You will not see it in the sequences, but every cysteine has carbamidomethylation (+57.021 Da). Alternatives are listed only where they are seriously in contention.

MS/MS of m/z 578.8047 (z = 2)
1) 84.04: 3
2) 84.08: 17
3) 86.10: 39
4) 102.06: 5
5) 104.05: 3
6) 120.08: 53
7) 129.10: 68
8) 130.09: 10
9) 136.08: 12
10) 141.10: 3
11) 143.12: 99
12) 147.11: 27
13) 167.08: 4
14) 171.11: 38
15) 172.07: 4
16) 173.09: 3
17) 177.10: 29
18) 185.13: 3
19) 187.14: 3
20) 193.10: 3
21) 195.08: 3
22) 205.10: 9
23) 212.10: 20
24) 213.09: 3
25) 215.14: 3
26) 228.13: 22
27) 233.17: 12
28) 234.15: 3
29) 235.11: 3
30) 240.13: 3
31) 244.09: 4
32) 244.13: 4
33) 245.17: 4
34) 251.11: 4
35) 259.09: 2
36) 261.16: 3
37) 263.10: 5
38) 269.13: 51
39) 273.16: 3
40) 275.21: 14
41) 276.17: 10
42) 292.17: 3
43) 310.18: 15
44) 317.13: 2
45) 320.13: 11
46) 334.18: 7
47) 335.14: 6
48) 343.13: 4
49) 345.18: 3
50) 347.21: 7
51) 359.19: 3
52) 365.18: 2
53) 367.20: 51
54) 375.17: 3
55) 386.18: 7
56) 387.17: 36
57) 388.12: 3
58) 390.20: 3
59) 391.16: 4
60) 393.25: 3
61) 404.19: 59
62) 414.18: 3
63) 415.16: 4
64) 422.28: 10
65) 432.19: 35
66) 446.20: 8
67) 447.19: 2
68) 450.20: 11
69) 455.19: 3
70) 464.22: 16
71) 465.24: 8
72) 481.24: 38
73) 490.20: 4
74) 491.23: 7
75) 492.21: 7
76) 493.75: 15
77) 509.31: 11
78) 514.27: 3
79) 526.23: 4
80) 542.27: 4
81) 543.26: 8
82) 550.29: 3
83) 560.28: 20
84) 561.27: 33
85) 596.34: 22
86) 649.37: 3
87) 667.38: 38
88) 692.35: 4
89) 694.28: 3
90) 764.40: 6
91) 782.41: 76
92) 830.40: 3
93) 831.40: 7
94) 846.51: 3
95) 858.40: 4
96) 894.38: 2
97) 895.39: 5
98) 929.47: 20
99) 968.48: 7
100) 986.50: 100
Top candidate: no peptide assigned
Neutral mass: 1155.595 Da

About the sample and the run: Biological source: Borreliella burgdorferi. Sample details: run type: fraction series; strain: B31-5A4; extract: total proteome, high pH reversed-phase fractionation; fraction: fraction 11.